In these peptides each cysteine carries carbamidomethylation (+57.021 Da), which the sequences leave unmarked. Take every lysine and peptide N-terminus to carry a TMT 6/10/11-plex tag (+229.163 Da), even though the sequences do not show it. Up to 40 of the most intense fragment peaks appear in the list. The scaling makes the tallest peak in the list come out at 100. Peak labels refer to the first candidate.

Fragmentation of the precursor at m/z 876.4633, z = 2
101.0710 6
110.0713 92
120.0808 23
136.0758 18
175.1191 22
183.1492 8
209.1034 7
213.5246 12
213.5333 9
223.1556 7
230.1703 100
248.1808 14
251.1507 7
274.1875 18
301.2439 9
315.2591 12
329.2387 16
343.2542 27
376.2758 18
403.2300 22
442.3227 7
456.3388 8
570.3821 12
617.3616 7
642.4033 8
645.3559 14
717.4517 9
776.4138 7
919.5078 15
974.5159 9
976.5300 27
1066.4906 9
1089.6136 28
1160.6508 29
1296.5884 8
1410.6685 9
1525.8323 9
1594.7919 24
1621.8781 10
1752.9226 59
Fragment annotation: y1+ = 175.1191 | y2+ = 274.1875 | y3+ = 403.2300 | y11+ = 1296.5884 | b1+ = 343.2542 | b2+ = 456.3388 | b4+ = 642.4033 | b7+ = 974.5159 | a1+ = 315.2591 | immonium F = 120.0808 | intact tag = 230.1703
Top hit: LIGEMNSLFDEVR
Assignment confidence: 0.99
Modified residues: only the fixed ones; Precursor error: -0.4 ppm; Bonds covered: 7 of 12; Residues whose order the peaks leave open: G3-E4, M5-S7, L8-D10

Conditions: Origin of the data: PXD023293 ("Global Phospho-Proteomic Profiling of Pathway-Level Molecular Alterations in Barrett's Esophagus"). Derived from Homo sapiens. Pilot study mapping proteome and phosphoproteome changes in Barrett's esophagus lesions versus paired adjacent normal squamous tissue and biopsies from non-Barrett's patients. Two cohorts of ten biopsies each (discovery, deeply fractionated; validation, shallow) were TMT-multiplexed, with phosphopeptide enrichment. Sample details: material: esophageal biopsy; multiplexed: Barrett's esophagus, paired adjacent normal and non-Barrett's control biopsies. Protein digestion was performed with trypsin. Run on Q Exactive HF-X. Charge deconvolution was applied to those fragments whose charge was readable.